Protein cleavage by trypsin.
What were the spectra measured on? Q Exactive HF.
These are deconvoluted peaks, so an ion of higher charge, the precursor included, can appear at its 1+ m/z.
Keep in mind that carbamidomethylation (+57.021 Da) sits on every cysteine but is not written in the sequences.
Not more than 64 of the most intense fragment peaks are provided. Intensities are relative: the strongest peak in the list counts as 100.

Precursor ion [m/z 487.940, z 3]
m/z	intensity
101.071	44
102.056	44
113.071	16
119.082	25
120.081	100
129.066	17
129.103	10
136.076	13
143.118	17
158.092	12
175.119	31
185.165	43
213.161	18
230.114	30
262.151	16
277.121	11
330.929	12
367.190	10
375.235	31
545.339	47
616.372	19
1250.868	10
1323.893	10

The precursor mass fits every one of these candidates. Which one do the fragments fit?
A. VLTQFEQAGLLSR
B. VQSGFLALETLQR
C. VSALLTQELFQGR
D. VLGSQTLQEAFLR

It is A, VLTQFEQAGLLSR. A count of matched b and y ions gives 6 for A, 1 for B, 1 for C and 2 for D.

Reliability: high, 99%
Explained peaks: 101.071 (Q immonium), 102.056 (E immonium), 120.081 (F immonium), 129.066 (int AG), 158.092 (y1-NH3), 175.119 (y1), 185.165 (a2), 213.161 (b2), 230.114 (int TQ), 262.151 (y2), 375.235 (y3), 545.339 (y5), 616.372 (y6)